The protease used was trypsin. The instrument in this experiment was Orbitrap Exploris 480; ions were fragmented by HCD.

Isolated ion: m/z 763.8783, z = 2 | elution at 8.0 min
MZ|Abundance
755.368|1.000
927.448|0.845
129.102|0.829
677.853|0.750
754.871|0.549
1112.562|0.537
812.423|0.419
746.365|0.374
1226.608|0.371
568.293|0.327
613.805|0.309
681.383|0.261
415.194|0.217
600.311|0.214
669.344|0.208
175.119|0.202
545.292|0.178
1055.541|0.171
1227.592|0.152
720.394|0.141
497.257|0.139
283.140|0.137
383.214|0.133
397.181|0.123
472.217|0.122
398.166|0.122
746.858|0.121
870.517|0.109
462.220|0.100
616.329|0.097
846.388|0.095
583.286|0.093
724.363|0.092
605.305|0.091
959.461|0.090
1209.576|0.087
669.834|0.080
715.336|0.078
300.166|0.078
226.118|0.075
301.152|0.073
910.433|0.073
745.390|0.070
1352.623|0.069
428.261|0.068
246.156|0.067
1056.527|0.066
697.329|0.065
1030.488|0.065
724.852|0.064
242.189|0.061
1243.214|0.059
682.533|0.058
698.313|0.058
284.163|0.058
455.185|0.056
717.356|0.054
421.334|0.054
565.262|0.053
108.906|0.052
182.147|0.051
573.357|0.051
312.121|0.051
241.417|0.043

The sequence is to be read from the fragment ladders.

The uncharged mass of the precursor at m/z 763.8783 (2+) is 1525.742 Da.

The y ions, taken from the C-terminus, build up from water plus a proton (19.018):
y1 175.119: +156.101 = R
y2 246.156: +71.037 = A
y3 383.214: +137.058 = H
y4 497.257: +114.043 = N
y5 568.293: +71.036 = A
y6 681.383: +113.090 = L/I
y7 812.423: +131.040 = M
y8 927.448: +115.025 = D
y9 1055.541: +128.093 = K
y10 1112.562: +57.021 = G
y11 1226.608: +114.046 = N
From the final y ion to the full peptide (MH+): 300.14 = maybe H + Y, or N + W; order not shown

b ladder as read from the N-terminus, with a proton (1.007) as the base:
b? 301.152: +300.145 = a gap, left open
b? 415.194: +114.042 = N
b? 472.217: +57.023 = G
b? 600.311: +128.094 = K
b? 715.336: +115.025 = D
b? 846.388: +131.052 = M
b? 959.461: +113.073 = L/I
b? 1030.488: +71.027 = A
b? 1352.623: +322.135 = a gap, left open
What remains between the final b ion and the whole peptide (MH+, less water)? 156.12 = R

These steps get as far as [300.145 Da]NGKDMLANHAR, leaving the gaps open. Leu and Ile weigh the same, so both are written L.

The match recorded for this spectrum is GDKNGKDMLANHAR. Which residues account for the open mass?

300.145 = GDK (calculated 300.143)
The peptide's calculated mass is 1525.742 Da.

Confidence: firm, 99%
Annotation: 175.119 is y(1); 246.156 is y(2); 283.140 is b(3)-18; 300.166 is internal KNG; 301.152 is b(3); 383.214 is y(3); 397.181 is b(4)-18; 398.166 is b(4)-17; 415.194 is b(4); 428.261 is internal KNGK; 455.185 is b(5)-17; 472.217 is b(5); 497.257 is y(4); 568.293 is y(5); 583.286 is b(6)-17; 600.311 is b(6); 613.805 is y(11)^2; 669.344 is y(12)-17^2; 677.853 is y(12)^2; 681.383 is y(6); 697.329 is b(7)-18; 698.313 is b(7)-17; 715.336 is b(7); 754.871 is prec-18^2; 755.368 is prec-17^2; 812.423 is y(7); 846.388 is b(8); 927.448 is y(8); 959.461 is b(9); 1030.488 is b(10); 1055.541 is y(9); 1112.562 is y(10); 1209.576 is y(11)-17; 1226.608 is y(11); 1352.623 is b(13)